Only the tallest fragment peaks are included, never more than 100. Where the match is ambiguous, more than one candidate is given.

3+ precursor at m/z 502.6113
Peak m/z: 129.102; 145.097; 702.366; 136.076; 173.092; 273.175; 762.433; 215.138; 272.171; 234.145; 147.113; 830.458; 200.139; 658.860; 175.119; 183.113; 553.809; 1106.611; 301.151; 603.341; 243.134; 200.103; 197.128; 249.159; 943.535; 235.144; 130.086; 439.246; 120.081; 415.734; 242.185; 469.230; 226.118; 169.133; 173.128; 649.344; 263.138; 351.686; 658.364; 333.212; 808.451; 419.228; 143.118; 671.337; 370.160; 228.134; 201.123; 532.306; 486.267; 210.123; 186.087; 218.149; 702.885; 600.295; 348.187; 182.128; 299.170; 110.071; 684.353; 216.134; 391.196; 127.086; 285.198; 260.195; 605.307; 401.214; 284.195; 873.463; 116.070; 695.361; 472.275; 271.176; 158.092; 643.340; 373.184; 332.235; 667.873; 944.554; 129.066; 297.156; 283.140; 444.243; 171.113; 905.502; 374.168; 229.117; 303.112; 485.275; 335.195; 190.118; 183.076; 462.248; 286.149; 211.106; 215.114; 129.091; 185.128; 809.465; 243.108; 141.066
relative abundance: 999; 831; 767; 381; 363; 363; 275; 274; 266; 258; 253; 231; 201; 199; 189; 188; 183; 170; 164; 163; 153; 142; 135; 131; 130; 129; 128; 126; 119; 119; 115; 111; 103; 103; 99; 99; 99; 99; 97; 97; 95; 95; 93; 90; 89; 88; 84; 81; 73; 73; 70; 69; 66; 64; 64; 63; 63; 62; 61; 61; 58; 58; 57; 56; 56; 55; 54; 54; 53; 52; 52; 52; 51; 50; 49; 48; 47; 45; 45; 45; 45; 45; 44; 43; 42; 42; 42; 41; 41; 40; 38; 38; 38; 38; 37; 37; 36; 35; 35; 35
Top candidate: TAQVYLKPE(me)EVSK (fairly high, 85%)
PTMs: methylation on E9 | Precursor mass error: -1.1 ppm | Intensity explained: 58% | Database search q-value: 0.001 | Order not shown by the fragments: E9-E10
Peak annotations: {"129.102": "y1-H2O", "130.086": "y1-NH3", "136.076": "imm. Y", "145.097": "a2", "147.113": "y1", "173.092": "b2", "200.103": "int. AQ", "200.139": "int. QV-CO", "201.123": "int. EV-CO", "211.106": "int. EV-H2O", "216.134": "y2-H2O", "228.134": "int. QV", "229.117": "int. EV", "234.145": "y2", "235.144": "int. VY-CO", "242.185": "int. LK", "263.138": "int. VY", "283.140": "b3-H2O", "299.170": "int. AQV", "301.151": "b3", "333.212": "y3", "351.686": "y6++", "370.160": "int. PE(me)E", "391.196": "int. QVY", "415.734": "y7++", "444.243": "y4-H2O", "469.230": "int. PE(me)EV", "472.275": "y8++", "553.809": "y9++", "603.341": "y10++", "605.307": "y5", "658.860": "y11-NH3++", "684.353": "y6-H2O", "702.366": "y6", "702.885": "y12++", "830.458": "y7", "943.535": "y8", "1106.611": "y9"}

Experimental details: Taxonomy: Maribacter sp. MAR_2009_72. Experimental condition: strain: MAR_2009_72 (DSM 29384); material: cells; medium: HaHa_100V with 0.3 g/L casamino acids; treatment: galactose; dose: 2 g/L; time: harvest at OD600 0.25. The protease used was trypsin. MS instrument: Q Exactive HF | fragmentation: HCD.